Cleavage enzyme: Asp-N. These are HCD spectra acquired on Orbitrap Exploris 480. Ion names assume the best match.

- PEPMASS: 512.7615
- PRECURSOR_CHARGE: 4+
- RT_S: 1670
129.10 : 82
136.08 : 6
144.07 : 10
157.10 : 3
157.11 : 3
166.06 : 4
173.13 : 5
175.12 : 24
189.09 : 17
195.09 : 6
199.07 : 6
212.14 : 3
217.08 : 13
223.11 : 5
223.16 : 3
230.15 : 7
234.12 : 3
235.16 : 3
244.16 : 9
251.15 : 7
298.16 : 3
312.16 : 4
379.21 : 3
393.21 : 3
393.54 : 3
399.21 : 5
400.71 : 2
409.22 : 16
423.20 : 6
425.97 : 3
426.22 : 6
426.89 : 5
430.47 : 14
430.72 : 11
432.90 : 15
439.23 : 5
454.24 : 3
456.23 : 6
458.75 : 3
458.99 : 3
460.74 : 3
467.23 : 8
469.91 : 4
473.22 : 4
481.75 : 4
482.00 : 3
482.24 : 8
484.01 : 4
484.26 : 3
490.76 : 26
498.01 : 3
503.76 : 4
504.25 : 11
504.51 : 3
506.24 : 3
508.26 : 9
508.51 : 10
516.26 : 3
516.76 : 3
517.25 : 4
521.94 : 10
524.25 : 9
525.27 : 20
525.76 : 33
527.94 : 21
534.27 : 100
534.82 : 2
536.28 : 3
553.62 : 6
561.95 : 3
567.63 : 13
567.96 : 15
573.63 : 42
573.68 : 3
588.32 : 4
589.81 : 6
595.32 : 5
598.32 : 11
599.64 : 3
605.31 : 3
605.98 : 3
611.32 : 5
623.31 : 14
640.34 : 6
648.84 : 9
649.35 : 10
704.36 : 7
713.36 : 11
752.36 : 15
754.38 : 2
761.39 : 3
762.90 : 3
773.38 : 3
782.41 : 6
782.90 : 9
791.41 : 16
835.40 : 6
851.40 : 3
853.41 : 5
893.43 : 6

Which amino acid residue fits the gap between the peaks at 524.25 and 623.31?
Subtraction gives 99.06, which matches the residue mass of valine (V) (99.07).

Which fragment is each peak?
ion	m/z
y1	175.12
y3++	244.16
y7++	409.22
y8++	490.76
y9++	534.27
y10++	598.32
y10+++	399.21
y11++	648.84
y11+++	432.90
y12++	713.36
y13++	762.90
y14++	791.41
y14+++	527.94
y15+++	573.63
y15++++	430.47
y16+++	611.32
y16++++	458.75
y17++++	484.01
b2	217.08
b4	467.23
b5	524.25
b6	623.31
b7	752.36
b8	853.41
y1-H2O	157.11
y7-NH3++	400.71
y8-H2O++	481.75
y9-H2O++	525.27
y10-NH3++	589.81
y12-H2O++	704.36
y13-NH3++	754.38
y14-H2O++	782.41
y14-NH3++	782.90
b2-H2O	199.07
b5-H2O	506.24
b8-H2O	835.40
b9-H2O++	482.24
b10-H2O++	525.76
a2	189.09
a4	439.23
a6	595.32
precursor-H2O++++	508.26
precursor-NH3++++	508.51
internal GV-CO	129.10
internal GV	157.10
internal HG	195.09
internal TK-H2O	212.14
internal LH-CO	223.16
internal TK	230.15
internal LH	251.15
internal HGVE	423.20
imm. Y	136.08
y15++++ iso1	430.72
y16++++ iso1	458.99
y17++++ iso1	484.26
y11++ iso1	649.35

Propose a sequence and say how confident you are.
1. DTLHGVETKSYGSGERRR	99%